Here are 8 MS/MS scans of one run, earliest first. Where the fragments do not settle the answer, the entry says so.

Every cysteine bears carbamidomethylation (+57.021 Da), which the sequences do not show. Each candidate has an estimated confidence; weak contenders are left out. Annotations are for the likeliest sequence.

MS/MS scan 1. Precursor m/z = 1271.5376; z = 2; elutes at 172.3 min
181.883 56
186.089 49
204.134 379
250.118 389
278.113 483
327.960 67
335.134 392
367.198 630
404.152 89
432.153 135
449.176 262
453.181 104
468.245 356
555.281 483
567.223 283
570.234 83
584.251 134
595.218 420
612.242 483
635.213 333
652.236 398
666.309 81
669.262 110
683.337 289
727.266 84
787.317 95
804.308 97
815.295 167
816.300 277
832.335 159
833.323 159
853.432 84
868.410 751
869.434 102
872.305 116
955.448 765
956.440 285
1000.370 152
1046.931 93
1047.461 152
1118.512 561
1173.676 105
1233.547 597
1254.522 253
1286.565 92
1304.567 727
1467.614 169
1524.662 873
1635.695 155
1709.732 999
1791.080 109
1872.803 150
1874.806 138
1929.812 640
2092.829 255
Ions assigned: 186.09 (internal-GQ), 204.13 (y2), 250.12 (a2), 278.11 (b2), 335.13 (b3), 367.20 (y3), 432.15 (b4-NH3), 449.18 (b4), 468.25 (y4), 555.28 (y5), 595.22 (b5-NH3), 612.24 (b5), 652.24 (b6-NH3), 666.31 (y6-NH3), 669.26 (b6), 683.34 (y6), 815.30 (b7-NH3), 816.30 (b7-NH3 iso1), 832.34 (b7), 868.41 (y8), 955.45 (y9), 1000.37 (b9-NH3), 1118.51 (y10), 1233.55 (y11), 1286.57 (y12-H2O), 1304.57 (y12), 1524.66 (y14), 1635.70 (y15-NH3), 1709.73 (y16), 1872.80 (y17), 1929.81 (y18)
Possible sequences:
- NYGNYGYGQGYADYSGQQSTYGK as its M+1 isotope [90%]

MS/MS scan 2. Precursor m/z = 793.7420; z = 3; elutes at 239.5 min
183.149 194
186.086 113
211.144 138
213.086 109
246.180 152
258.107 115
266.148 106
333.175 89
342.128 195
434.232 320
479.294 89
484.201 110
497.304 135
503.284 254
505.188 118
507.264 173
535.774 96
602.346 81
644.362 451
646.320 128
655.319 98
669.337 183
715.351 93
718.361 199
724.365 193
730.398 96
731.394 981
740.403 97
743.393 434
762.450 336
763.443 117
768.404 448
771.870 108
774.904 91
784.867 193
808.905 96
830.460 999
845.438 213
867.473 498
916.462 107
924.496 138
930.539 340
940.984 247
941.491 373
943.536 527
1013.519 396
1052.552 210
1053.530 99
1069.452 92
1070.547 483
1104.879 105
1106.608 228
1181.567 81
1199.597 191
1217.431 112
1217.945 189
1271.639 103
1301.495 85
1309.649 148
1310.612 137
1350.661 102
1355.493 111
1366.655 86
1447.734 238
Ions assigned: 246.18 (y2), 258.11 (internal-AAD), 434.23 (b8²⁺), 503.28 (y5), 507.26 (y10²⁺), 535.77 (y11²⁺), 602.35 (y6), 646.32 (b12-H2O²⁺), 655.32 (b12²⁺), 669.34 (b6), 730.40 (y7), 740.40 (a7), 768.40 (b7), 845.44 (y8), 867.47 (b8), 916.46 (y9), 924.50 (b9), 1013.52 (y10), 1052.55 (b10), 1053.53 (y11-NH3), 1070.55 (y11), 1181.57 (y12-H2O), 1199.60 (y12), 1309.65 (b12), 1310.61 (y13-NH3), 1366.66 (b13)
Possible sequences:
- GLVHDFVVGQQEGPADQVAADVK [99%]

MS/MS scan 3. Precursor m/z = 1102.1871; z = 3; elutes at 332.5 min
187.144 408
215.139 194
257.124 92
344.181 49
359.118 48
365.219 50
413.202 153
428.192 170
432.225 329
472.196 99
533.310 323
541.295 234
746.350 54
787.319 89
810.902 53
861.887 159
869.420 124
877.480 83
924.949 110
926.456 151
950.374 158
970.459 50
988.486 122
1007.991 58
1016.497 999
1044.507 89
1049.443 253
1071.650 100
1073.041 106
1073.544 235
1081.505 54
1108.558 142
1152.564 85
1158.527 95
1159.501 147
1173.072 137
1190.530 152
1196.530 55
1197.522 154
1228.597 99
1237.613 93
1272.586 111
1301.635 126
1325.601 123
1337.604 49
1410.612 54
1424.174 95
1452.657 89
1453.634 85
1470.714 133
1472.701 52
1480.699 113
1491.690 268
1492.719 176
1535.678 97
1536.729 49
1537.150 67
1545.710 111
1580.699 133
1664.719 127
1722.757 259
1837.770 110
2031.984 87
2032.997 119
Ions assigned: 187.14 (a2), 215.14 (b2), 344.18 (b3), 359.12 (internal-END), 413.20 (internal-PSLD), 432.23 (y3), 541.30 (internal-PSLDK), 746.35 (y13²⁺), 970.46 (y9-H2O), 988.49 (y9), 1007.99 (y18-NH3²⁺), 1016.50 (y18²⁺), 1073.04 (y19²⁺), 1073.54 (y19²⁺ iso1), 1108.56 (y20²⁺), 1158.53 (b20²⁺), 1173.07 (y21²⁺), 1228.60 (y22-NH3²⁺), 1301.64 (y23²⁺), 1337.60 (y11), 1480.70 (y26²⁺), 1491.69 (y13), 2031.98 (y18), 2033.00 (y18 iso1)
Possible sequences:
- TLENDEEQEALPSLDKPGWYSQGNAVHLY as its M+1 isotope [75%]
- TLEN(+0.98)DEEQEALPSLDKPGWYSQGNAVHLY [10%]
- TLENDEEQ(+0.98)EALPSLDKPGWYSQGNAVHLY [5%]

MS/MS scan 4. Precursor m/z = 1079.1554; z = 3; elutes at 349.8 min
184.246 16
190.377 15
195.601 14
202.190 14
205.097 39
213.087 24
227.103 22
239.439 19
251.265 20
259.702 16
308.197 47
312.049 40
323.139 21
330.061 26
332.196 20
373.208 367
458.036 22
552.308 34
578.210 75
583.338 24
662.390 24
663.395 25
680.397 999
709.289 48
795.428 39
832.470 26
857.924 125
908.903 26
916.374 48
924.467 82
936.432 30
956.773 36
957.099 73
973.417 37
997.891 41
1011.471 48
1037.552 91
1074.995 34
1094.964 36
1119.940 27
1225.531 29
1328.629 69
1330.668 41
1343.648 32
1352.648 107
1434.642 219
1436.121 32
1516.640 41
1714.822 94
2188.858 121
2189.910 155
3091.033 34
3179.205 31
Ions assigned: 205.10 (b2), 213.09 (internal-PD), 227.10 (internal-PE), 308.20 (internal-PPI), 373.21 (y3), 578.21 (internal-PDSYD), 583.34 (y5), 662.39 (y6-H2O), 680.40 (y6), 795.43 (y7), 924.47 (y8), 1037.55 (y9), 1352.65 (y12), 1434.64 (y25²⁺)
Possible sequences:
- GFYPDSYDTWVHSNDVDAEIEDPPIPEK [90%]

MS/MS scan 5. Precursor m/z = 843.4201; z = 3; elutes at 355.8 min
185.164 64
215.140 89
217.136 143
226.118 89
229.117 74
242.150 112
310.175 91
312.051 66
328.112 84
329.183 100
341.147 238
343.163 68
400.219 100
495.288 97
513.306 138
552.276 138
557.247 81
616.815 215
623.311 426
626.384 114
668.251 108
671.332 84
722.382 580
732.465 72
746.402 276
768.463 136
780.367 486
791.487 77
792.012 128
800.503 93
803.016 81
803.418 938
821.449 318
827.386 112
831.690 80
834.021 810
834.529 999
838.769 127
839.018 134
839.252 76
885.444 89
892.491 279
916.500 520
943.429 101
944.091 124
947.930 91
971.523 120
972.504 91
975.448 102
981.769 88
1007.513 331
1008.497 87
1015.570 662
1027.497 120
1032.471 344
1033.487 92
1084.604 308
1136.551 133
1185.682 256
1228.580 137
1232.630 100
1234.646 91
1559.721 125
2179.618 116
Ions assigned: 310.18 (y2), 328.11 (internal-PDD), 329.18 (b3), 341.15 (internal-DPQ), 343.16 (internal-AAAE), 400.22 (b4), 495.29 (b5-H2O), 513.31 (b5), 552.28 (y4), 616.82 (y11²⁺), 623.31 (y5), 626.38 (b6), 668.25 (internal-PDDPQD), 722.38 (y6), 768.46 (b8), 780.37 (y14²⁺), 821.45 (y7), 892.49 (y8), 1007.51 (y9), 1232.63 (y11), 1559.72 (y14)
Possible sequences:
- SLQALLAAAEPDDPQDAVVANQYK as its M+1 isotope [90%]

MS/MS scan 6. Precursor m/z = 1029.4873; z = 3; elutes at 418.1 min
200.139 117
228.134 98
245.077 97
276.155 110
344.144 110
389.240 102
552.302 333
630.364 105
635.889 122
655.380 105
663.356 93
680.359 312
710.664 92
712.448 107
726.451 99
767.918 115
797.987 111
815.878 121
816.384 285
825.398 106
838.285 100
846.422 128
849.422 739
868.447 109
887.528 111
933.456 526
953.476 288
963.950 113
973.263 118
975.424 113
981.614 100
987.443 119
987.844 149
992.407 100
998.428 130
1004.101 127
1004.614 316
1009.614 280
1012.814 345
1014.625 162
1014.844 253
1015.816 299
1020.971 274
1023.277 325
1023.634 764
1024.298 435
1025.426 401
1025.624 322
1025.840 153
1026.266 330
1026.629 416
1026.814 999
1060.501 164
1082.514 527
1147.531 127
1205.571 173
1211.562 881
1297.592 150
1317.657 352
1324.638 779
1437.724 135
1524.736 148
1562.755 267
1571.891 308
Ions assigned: 200.14 (a2), 228.13 (b2), 276.16 (y2), 389.24 (y3), 552.30 (y4), 663.36 (b6), 680.36 (y5), 815.88 (b16-H2O²⁺), 816.38 (b16-H2O²⁺ iso1), 849.42 (b8), 953.48 (y7), 1060.50 (b10), 1082.51 (y8), 1147.53 (b11), 1211.56 (y9), 1317.66 (b13), 1324.64 (y10), 1437.72 (y11), 1524.74 (y12)
Possible sequences:
- NILANHADPNSGLDESILEECLQYLEK as its M+1 isotope [80%]
- NILANHADPN(+0.98)SGLDESILEECLQYLEK [10%]
Deamidation and a 13C precursor both add about 1 Da.

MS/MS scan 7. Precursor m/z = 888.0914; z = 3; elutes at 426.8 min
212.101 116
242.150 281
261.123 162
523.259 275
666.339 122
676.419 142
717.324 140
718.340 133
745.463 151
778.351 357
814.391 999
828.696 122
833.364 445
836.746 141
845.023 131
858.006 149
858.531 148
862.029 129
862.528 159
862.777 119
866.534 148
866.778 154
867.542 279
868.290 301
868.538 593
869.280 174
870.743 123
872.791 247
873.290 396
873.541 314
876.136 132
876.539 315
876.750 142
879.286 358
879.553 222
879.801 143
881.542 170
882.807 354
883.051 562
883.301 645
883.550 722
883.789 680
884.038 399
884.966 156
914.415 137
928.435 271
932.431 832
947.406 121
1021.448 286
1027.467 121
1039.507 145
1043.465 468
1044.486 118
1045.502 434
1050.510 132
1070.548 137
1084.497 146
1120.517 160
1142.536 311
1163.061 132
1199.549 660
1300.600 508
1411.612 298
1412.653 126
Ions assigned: 523.26 (y4), 814.39 (y7), 928.44 (y8), 1021.45 (b10), 1043.47 (y9), 1120.52 (b11), 1142.54 (y10), 1199.55 (y11), 1300.60 (y12)
Possible sequences:
- STPSGFTLDDVIQTGVDNPGHPYIM as its M+1 isotope [90%]

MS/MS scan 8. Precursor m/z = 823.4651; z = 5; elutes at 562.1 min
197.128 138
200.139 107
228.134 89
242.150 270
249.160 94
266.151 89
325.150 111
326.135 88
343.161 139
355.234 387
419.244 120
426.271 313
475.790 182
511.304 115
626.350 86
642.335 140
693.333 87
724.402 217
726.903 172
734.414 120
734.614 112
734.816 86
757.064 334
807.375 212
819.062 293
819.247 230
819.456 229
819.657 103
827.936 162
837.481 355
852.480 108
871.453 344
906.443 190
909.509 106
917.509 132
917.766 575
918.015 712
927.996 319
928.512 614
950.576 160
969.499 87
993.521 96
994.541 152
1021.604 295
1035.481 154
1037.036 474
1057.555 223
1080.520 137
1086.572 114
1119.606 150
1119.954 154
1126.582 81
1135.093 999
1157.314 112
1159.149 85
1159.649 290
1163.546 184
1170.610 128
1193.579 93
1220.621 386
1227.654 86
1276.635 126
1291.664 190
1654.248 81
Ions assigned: 642.34 (y5), 726.90 (y12²⁺), 757.06 (y20³⁺), 827.94 (y14²⁺), 852.48 (y7), 871.45 (y15²⁺), 917.51 (y25³⁺), 928.00 (y16²⁺), 993.52 (y17²⁺), 1037.04 (y18²⁺), 1086.57 (y19²⁺), 1126.58 (y20-NH3²⁺), 1135.09 (y20²⁺), 1170.61 (y21²⁺)
Possible sequences:
- (+42.01)-IRTVALKGPVTNAAILLAPVSMLSSDFRPSLPLPHFNK [90%]

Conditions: organism=Homo sapiens. Fragmentation method: HCD.